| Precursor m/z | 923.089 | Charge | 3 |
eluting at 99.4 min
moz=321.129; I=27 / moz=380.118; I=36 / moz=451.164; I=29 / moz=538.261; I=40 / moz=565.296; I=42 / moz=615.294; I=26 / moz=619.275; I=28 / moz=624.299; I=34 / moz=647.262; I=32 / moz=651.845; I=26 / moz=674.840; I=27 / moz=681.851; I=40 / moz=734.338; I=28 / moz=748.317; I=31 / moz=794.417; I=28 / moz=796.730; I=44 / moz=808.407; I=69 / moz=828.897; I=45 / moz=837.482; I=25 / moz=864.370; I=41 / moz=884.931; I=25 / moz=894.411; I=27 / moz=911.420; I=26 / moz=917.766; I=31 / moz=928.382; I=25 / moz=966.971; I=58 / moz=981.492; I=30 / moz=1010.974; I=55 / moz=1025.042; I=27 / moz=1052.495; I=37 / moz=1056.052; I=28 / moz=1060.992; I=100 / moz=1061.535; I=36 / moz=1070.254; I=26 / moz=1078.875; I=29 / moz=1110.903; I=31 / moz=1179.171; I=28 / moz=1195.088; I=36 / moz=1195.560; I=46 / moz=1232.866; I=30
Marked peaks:
  734.338 y6
  538.261 y9++
  828.897 y15++
  966.971 y17++
  1060.992 y19++
  380.118 b3
  647.262 b6
  748.317 b7
  615.294 y11-NH3++
  884.931 y16-NH3++
  1052.495 y19-NH3++
  619.275 a6
  451.164 int. GMDF
First choice: IC[Trioxidation]DPGLTSFEPEALGNLVEGMDFHK
Confidence: very weak, 35%
Alternative assignments: none in contention
Precursor neutral mass: 2766.245 Da

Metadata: The origin of the sample is Homo sapiens. Recorded for this sample: material: cerebral cortex; clinical group: Alzheimer disease; extract: sarkosyl-insoluble fraction. Protein digestion was performed with trypsin. These spectra were measured on timsTOF Pro.